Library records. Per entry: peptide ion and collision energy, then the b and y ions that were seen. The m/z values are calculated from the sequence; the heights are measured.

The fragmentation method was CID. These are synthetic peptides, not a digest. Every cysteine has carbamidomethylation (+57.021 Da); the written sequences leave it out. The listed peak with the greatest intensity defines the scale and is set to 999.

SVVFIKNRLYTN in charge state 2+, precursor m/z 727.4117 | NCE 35
234.108	77	y2+
286.176	384	b3+
394.737	77	b7++
397.172	115	y3+
433.245	461	b4+
454.751	115	y7++
472.787	115	b8++
510.256	115	y4+
511.293	154	y8++
529.329	154	b9++
546.329	423	b5+
584.827	461	y9++
610.861	423	b10++
634.362	845	y10++
661.385	730	b11++
666.357	230	y5+
674.424	269	b6+
683.896	307	y11++
780.400	884	y6+
788.466	269	b7+
908.495	999	y7+
944.568	192	b8+
1021.579	500	y8+
1057.652	384	b9+
1168.647	384	y9+
1220.715	307	b10+
1267.716	77	y10+

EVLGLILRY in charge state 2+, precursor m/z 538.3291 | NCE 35
182.081	140	y1+
229.118	120	b2+
338.182	280	y2+
339.221	50	y5++
342.202	60	b3+
399.224	50	b4+
424.274	350	y7++
447.792	490	b8++
451.266	649	y3+
512.308	170	b5+
564.350	999	y4+
625.392	130	b6+
677.434	120	y5+
734.456	410	y6+
738.476	80	b7+
847.540	300	y7+
894.577	250	b8+

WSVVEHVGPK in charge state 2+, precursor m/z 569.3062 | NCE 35
244.166	62	y2+
274.119	187	b2+
301.187	156	y3+
373.187	94	b3+
383.216	31	y7++
400.255	156	y4+
432.751	531	y8++
472.255	94	b4+
476.267	312	y9++
537.314	593	y5+
666.357	687	y6+
738.357	94	b6+
765.425	999	y7+
837.425	125	b7+
864.494	687	y8+
894.447	94	b8+
951.526	219	y9+

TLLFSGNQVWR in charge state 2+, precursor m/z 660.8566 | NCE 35
215.139	210	b2+
328.223	330	b3+
361.198	509	y2+
460.267	220	y3+
475.292	190	b4+
497.249	70	y8++
553.791	979	y9++
562.324	130	b5+
588.325	100	y4+
610.333	10	y10++
619.345	40	b6+
702.368	120	y5+
733.388	40	b7+
759.390	490	y6+
846.422	999	y7+
861.446	90	b8+
960.515	310	b9+
993.490	919	y8+
1106.574	370	y9+
1146.594	200	b10+

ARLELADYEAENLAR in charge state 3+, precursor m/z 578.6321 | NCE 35
175.119	70	y1+
246.156	260	y2+
301.666	20	y5++
327.700	50	b6++
337.185	120	y6++
341.230	20	b3+
359.240	110	y3+
385.214	60	b7++
401.706	50	y7++
466.745	390	b8++
470.272	70	b4+
473.283	390	y4+
483.238	120	y8++
531.267	999	b9++
540.751	80	y9++
566.785	859	b10++
583.356	50	b5+
602.326	490	y5+
631.307	340	b11++
654.393	180	b6+
673.363	699	y6+
688.328	230	b12++
744.870	689	b13++
753.875	20	y13++
769.420	230	b7+
780.389	490	b14++
802.405	140	y7+
831.926	120	y14++
932.484	100	b8+
965.469	20	y8+
1061.526	150	b9+
1132.563	10	b10+

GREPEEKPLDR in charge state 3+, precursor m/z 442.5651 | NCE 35
175.119	90	y1+
214.130	30	b2+
250.645	160	y4++
285.138	10	b5++
290.146	30	y2+
314.692	40	y5++
343.172	130	b3+
349.659	20	b6++
379.214	120	y6++
403.230	100	y3+
413.706	50	b7++
462.233	20	b8++
492.261	150	y8++
500.283	999	y4+
518.775	20	b9++
556.783	40	y9++
569.268	490	b5+
576.288	180	b10++
628.378	30	y5+
698.310	400	b6+
757.420	20	y6+
826.405	80	b7+

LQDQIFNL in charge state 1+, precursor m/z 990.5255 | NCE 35
357.177	320	b3+
393.213	40	y3+
485.235	340	b4+
506.297	50	y4+
598.320	999	b5+
634.356	130	y5+
745.388	759	b6+
749.383	180	y6+
859.431	739	b7+
877.441	70	y7+

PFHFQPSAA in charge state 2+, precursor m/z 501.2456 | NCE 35
161.092	30	y2+
248.124	30	y3+
345.177	869	y4+
377.687	20	b6++
382.187	60	b3+
421.203	220	b7++
452.719	30	y8++
456.722	999	b8++
473.235	110	y5+
529.256	120	b4+
620.304	50	y6+
657.314	799	b5+
754.367	30	b6+
757.363	30	y7+
841.399	130	b7+
912.436	50	b8+

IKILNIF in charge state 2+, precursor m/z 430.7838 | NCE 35
166.086	529	y1+
242.186	320	b2+
279.170	290	y2+
348.244	130	b6++
355.270	80	b3+
393.213	669	y3+
468.354	809	b4+
506.297	60	y4+
582.397	190	b5+
619.381	430	y5+
695.481	999	b6+
747.476	100	y6+

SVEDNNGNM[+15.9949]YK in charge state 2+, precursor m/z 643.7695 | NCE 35
187.108	20	b2+
310.176	50	y2+
316.150	50	b3+
431.177	20	b4+
457.212	30	y3+
486.198	20	y8++
545.220	60	b5+
550.719	999	y9++
571.254	50	y4+
600.253	180	y10++
628.276	110	y5+
742.319	100	y6+
830.328	10	b8+
856.362	60	y7+
971.389	260	y8+
977.363	10	b9+
1100.431	130	y9+
1140.426	20	b10+

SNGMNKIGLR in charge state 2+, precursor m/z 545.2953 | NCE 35
175.119	233	y1+
202.082	150	b2+
259.104	250	b3+
288.203	150	y2+
293.705	33	y5++
316.645	100	b6++
345.224	966	y3+
350.727	83	y6++
373.187	100	b7++
390.144	67	b4+
401.697	33	b8++
416.247	166	y7++
444.758	833	y8++
458.309	999	y4+
501.779	450	y9++
504.187	266	b5+
586.404	350	y5+
632.282	100	b6+
700.446	699	y6+
745.366	350	b7+
802.388	83	b8+
831.487	216	y7+
888.508	483	y8+
915.472	183	b9+

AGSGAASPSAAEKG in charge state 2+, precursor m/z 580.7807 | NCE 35
204.134	110	y2+
216.098	30	b3+
273.119	50	b4+
330.172	20	y7++
333.177	110	y3+
344.156	170	b5+
373.688	20	y8++
404.214	100	y4+
409.206	20	y9++
415.194	170	b6+
473.235	70	y11++
475.251	110	y5+
502.226	240	b7+
516.751	250	y12++
543.265	669	b13++
545.262	330	y13++
562.283	599	y6+
599.278	40	b8+
659.336	769	y7+
686.310	70	b9+
746.368	999	y8+
757.348	110	b10+
817.405	689	y9+
828.385	130	b11+
888.442	150	y10+
945.464	80	y11+
957.427	300	b12+
1032.496	20	y12+